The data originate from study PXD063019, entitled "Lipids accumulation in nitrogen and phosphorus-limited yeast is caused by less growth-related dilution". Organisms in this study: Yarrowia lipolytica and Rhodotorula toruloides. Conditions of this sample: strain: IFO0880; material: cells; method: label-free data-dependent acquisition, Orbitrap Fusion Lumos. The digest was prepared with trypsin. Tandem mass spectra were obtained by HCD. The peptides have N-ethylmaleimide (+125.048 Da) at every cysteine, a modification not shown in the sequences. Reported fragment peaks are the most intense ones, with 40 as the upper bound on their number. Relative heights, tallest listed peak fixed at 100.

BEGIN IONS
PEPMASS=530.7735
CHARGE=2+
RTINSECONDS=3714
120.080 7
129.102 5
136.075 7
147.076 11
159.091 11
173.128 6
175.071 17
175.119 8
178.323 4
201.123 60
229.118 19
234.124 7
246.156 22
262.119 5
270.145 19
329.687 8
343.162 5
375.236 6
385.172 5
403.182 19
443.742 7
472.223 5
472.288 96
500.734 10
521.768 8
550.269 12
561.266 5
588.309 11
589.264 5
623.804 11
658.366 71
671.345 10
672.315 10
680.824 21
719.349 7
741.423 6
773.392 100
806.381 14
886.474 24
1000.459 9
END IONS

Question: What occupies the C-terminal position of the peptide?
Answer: Arginine, symbol R.

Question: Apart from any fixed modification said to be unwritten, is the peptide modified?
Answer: No, there is none to report.

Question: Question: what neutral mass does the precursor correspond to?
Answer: 1059.532 Da, found by subtracting 1.00728 from the m/z and multiplying the difference by 2.

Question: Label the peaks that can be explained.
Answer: 147.076 is a2; 159.091 is imm(W); 173.128 is internal-SI-28; 175.071 is b2; 175.119 is y1; 201.123 is internal-SI; 229.118 is internal-ID; 270.145 is b3-18; 329.687 is y5^2; 375.236 is y3; 385.172 is b4-18; 403.182 is b4; 443.742 is y7^2; 472.288 is y4; 521.768 is precursor-18^2; 561.266 is a5; 589.264 is b5; 658.366 is y5; 773.392 is y6; 886.474 is y7

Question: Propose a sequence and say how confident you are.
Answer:
* SSIDWPSLR	firm